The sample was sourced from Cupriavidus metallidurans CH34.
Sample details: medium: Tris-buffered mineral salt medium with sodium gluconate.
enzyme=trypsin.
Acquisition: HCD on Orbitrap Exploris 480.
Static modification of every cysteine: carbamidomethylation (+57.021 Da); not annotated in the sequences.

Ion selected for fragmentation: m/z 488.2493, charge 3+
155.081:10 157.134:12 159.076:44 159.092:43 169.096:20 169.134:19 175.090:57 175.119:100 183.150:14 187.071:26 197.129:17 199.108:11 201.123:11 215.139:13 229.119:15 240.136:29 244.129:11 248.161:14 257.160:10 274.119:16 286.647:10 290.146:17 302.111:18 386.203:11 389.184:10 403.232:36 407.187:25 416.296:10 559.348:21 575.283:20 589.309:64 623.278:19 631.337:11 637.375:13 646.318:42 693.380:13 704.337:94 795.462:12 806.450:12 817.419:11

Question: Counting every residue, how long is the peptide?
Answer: Peptide length = 12 residues.

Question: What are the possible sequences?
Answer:
1. KDYPAAIDWLDR | confident, 99%

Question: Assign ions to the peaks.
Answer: 175.119 (y1), 290.146 (y2), 403.232 (y3), 589.309 (y4), 704.337 (y5), 817.419 (y6), 244.129 (b2), 575.283 (b5), 646.318 (b6), 386.203 (y3-NH3), 286.647 (y4-NH3^2+), 389.184 (b3-H2O), 169.096 (PA internal), 201.123 (ID-CO internal), 229.119 (ID internal), 240.136 (PAA internal), 274.119 (DW-CO internal), 302.111 (DW internal), 159.092 (immonium W)

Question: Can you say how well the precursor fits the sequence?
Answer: Theoretical m/z = 488.2490, thus error = +0.6 ppm.

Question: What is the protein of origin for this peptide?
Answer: Tetratricopeptide TPR_2 repeat protein (Rmet_0292, Q1LRP8), residues 385 to 396.

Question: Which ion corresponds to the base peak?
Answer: m/z 175.119 is due to y1, that is, the last residue (R), charge 1+.

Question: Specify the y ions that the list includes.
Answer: y1, y2, y3, y4, y5 and y6.